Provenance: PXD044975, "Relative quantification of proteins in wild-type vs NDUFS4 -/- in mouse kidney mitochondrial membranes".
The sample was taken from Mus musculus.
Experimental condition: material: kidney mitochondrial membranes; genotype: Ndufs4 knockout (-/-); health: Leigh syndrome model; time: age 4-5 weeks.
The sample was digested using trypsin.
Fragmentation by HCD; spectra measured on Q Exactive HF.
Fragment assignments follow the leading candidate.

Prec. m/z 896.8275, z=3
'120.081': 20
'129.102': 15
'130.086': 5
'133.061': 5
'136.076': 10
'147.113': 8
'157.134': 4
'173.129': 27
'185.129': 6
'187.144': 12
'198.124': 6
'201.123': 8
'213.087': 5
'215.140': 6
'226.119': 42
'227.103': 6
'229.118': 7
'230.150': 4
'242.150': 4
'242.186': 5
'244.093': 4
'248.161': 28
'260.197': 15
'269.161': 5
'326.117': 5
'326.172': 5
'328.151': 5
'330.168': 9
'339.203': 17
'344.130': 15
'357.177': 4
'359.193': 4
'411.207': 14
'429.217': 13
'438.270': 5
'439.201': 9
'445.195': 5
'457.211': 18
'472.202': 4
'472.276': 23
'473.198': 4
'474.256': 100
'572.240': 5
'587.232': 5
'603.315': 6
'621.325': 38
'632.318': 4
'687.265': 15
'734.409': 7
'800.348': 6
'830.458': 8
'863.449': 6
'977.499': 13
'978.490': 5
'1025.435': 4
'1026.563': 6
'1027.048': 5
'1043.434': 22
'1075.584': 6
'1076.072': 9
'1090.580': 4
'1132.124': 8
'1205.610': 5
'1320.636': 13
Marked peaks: 147.11: y(1) +K, 260.20: y(2) +L, 472.28: y(4) +PD, 1075.58: y(19)^2, 1132.12: y(20)^2 +L, 201.12: b(2) +SL, 129.10: y(1)-H2O, 130.09: y(1)-NH3, 242.19: y(2)-H2O, 830.46: y(15)-H2O^2, 173.13: a(2)
Candidates:
1. SLPQLVEMIADHQIETGLLKPDLK (prob. 90%)
Modified residues: none | Calculated monoisotopic mass: 2687.4568 Da | Error: +1.4 ppm | Bonds covered: 6 of 23 | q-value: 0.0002 | Organism: Mus musculus | Neutral mass: 2687.461 Da | Specificity: one end was not made by the enzyme